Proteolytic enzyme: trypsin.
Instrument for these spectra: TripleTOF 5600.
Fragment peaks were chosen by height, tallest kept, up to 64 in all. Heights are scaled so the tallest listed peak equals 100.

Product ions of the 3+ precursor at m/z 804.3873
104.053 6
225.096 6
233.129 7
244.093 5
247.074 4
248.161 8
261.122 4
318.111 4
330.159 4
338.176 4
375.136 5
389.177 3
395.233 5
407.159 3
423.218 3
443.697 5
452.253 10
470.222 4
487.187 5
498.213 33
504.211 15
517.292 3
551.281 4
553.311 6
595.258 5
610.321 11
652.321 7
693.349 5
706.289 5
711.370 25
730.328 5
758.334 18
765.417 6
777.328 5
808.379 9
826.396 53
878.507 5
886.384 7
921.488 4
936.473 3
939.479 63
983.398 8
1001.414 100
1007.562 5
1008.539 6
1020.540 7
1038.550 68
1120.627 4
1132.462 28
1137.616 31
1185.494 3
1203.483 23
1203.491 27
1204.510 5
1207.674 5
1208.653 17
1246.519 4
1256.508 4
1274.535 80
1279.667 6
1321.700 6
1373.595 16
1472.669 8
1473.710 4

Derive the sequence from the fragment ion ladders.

For precursor m/z 804.3873 and charge 3+: neutral mass 2410.140 Da.

y ladder from the C-terminus, baseline water + proton = 19.018:
y2 248.161: +229.143 = possibly K + T
y3 395.233: +147.072 = F
y4 452.253: +57.020 = G
y6 610.321: +158.068 = possibly A + S, or G + T
y7 711.370: +101.049 = T
y8 826.396: +115.026 = D
y9 939.479: +113.083 = L/I
y10 1038.550: +99.071 = V
y11 1137.616: +99.066 = V
y12 1208.653: +71.037 = A
Gap from the last y ion to MH+: 1202.49 = an unresolved gap

b series, N-terminal end first, starting from the mass of a proton (1.007):
b2 225.096: +224.089 = possibly H + S
b3 338.176: +113.080 = L/I
b4 498.213: +160.037 = C(+57.02)
b5 595.258: +97.045 = P
b6 758.334: +163.076 = Y
b7 886.384: +128.050 = Q
b8 1001.414: +115.030 = D
b9 1132.462: +131.048 = M
b10 1203.491: +71.029 = A
b11 1274.535: +71.044 = A
b12 1373.595: +99.060 = V
b13 1472.669: +99.074 = V

These steps get as far as <gap 224.089>LC[Carbamidomethyl]PYQDMAAVVLDT<gap 158.068>GF<gap 229.143>, leaving the gaps open. Read L as L or I.

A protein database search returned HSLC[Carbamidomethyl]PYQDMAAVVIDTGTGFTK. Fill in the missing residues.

The gap of 224.089 is HS, calculated 224.091.
The gap of 158.068 is GT, calculated 158.069.
The gap of 229.143 is TK, calculated 229.143.
Its calculated mass is 2410.130 Da, and the precursor gives 2410.140.

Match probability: 0.99
Ions assigned: 104.053: immonium M | 225.096: b2 | 233.129: int PY-CO | 244.093: int QD | 247.074: int DM | 248.161: y2 | 261.122: int PY | 318.111: int DMA | 338.176: b3 | 375.136: int QDM | 395.233: y3 | 407.159: int YQD | 443.697: b7^2 | 452.253: y4 | 470.222: a4 | 498.213: b4 | 504.211: int PYQD | 595.258: b5 | 610.321: y6 | 693.349: y7-H2O | 706.289: int PYQDMA | 711.370: y7 | 758.334: b6 | 808.379: y8-H2O | 826.396: y8 | 886.384: b7 | 939.479: y9 | 983.398: b8-H2O | 1001.414: b8 | 1020.540: y10-H2O | 1038.550: y10 | 1132.462: b9 | 1137.616: y11 | 1185.494: b10-H2O | 1203.491: b10 | 1208.653: y12 | 1256.508: b11-H2O | 1274.535: b11 | 1279.667: y13 | 1373.595: b12 | 1472.669: b13